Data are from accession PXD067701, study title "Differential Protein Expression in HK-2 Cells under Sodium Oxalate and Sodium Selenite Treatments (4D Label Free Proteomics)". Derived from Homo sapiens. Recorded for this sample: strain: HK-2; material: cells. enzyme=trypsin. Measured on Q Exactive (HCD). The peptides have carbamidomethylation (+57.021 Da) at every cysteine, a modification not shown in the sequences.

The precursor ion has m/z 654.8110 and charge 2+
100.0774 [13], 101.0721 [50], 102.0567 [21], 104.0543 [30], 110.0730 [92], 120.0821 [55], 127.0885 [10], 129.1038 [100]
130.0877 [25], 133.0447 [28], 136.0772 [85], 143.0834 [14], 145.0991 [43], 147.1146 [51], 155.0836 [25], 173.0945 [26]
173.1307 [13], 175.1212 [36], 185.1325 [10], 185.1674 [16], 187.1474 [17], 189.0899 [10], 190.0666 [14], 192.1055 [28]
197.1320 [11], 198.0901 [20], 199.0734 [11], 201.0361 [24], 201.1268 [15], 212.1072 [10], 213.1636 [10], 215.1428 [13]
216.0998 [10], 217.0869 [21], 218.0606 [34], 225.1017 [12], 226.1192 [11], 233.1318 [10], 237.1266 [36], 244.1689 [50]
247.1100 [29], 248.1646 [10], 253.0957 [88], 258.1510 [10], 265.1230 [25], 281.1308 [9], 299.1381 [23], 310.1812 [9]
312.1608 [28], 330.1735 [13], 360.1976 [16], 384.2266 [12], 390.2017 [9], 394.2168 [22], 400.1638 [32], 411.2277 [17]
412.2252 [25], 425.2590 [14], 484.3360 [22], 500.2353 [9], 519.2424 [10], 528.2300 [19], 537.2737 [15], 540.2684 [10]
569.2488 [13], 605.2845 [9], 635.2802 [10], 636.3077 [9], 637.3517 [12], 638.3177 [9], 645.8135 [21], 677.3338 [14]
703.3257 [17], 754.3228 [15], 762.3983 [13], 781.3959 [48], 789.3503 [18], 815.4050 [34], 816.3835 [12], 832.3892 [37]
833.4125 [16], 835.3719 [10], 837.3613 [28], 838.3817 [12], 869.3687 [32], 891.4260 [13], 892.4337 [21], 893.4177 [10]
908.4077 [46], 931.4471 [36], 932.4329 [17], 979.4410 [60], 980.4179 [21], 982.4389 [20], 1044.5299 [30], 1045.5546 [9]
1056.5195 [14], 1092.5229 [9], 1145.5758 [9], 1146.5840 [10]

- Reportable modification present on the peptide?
  No, nothing to report.

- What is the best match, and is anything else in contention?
  DHFQPFFNEK
Confidence: 99%

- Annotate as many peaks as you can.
  147.1146 y1; 390.2017 y3; 537.2737 y4; 781.3959 y6; 1056.5195 y8; 253.0957 b2; 400.1638 b3; 528.2300 b4; 129.1038 y1-H2O; 130.0877 y1-NH3; 258.1510 y2-H2O; 892.4337 y7-NH3; 225.1017 a2; 645.8135 parent-H2O(2+); 101.0721 imm(Q); 102.0567 imm(E); 110.0730 imm(H); 120.0821 imm(F)

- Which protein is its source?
  Prothrombin (F2, P00735, Bos taurus), residues 321 to 330.

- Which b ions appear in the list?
  b2, b3 and b4.

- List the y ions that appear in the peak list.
  y1, y3, y4, y6 and y8.

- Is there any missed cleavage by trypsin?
  No site was missed.